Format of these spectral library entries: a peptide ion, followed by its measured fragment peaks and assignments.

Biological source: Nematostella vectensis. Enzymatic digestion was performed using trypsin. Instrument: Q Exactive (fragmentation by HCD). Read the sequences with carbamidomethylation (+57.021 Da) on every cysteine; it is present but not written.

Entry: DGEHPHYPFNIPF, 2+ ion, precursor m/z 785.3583
110.071 = 117 [imm(H)] / 114.055 = 96 / 120.081 = 413 [imm(F)] / 129.102 = 230 / 130.087 = 90
133.043 = 52 / 133.061 = 88 / 136.076 = 423 [imm(Y)] / 147.113 = 167 / 161.092 = 81
175.120 = 103 / 185.092 = 51 / 185.165 = 59 / 201.123 = 55 / 213.160 = 59
219.149 = 184 / 226.082 = 46 / 229.082 = 143 / 229.119 = 59 / 235.119 = 55
244.093 = 316 / 246.110 = 92 / 247.144 = 152 / 258.109 = 70 / 263.139 = 1000 [y2+]
276.167 = 104 / 278.154 = 48 / 294.180 = 130 / 348.155 = 63 / 357.139 = 114
358.143 = 120 / 359.141 = 39 / 359.174 = 62 / 400.229 = 62 / 426.165 = 52
432.256 = 260 / 439.157 = 58 [b4+] / 471.225 = 54 / 495.263 = 60 / 540.237 = 52
540.733 = 72 [b9++] / 545.342 = 198 / 583.756 = 56 / 585.311 = 143 / 597.752 = 381 [b10++]
640.298 = 73 / 644.412 = 137 / 654.294 = 73 [b11++] / 673.266 = 52 [b6+] / 698.398 = 75
759.440 = 150 / 808.344 = 71 / 827.441 = 122 / 836.329 = 241 [b7+] / 870.430 = 61
922.492 = 108 / 996.504 = 60 / 1055.534 = 51 / 1096.536 = 97 / 1097.553 = 122
1098.541 = 138 / 1194.489 = 158 [b10+] / 1279.586 = 51 [a11+] / 1307.572 = 151 [b11+]
Probability: 0.98

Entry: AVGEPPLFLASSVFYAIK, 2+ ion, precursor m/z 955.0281
132.080 = 18 / 136.075 = 172 [imm(Y)] / 143.118 = 179 [a2+] / 147.113 = 94 [y1+] / 155.081 = 25
157.097 = 19 [int(VG)] / 159.092 = 128 / 167.081 = 19 / 171.113 = 173 [b2+] / 173.092 = 22
175.119 = 35 / 183.077 = 23 / 183.149 = 26 / 185.092 = 23 / 187.071 = 95 [int(GE)]
201.087 = 48 / 213.087 = 26 / 227.104 = 29 [int(EP)] / 227.175 = 18 / 228.134 = 197 [b3+]
237.124 = 27 / 243.134 = 30 / 253.431 = 31 / 257.036 = 18 / 260.197 = 34 [y2+]
261.124 = 22 / 261.155 = 23 / 266.079 = 21 / 267.150 = 32 / 284.091 = 25
284.124 = 49 [int(GEP)] / 286.138 = 22 [int(VGE)] / 298.140 = 18 / 305.652 = 22 / 308.196 = 49 [int(PPL)]
329.182 = 40 [a4+] / 339.166 = 33 [b4-H2O+] / 355.160 = 23 / 357.178 = 36 [b4+] / 395.157 = 25
414.399 = 22 / 417.190 = 21 / 455.266 = 42 [int(PPLF)] / 575.295 = 40 / 665.342 = 26
776.942 = 947 [y14++] / 777.443 = 1000 [y14++ isotope] / 824.409 = 38 / 827.433 = 37 / 914.497 = 46 [y8+]
946.742 = 31 / 985.536 = 126 [y9+] / 1059.584 = 41 / 1060.572 = 30 / 1098.604 = 90
1245.693 = 97 [y11+] / 1294.696 = 27 / 1329.608 = 37 / 1407.760 = 31 / 1455.819 = 40 [y13+]
1456.793 = 102 / 1552.881 = 207 [y14+]
Probability: 0.99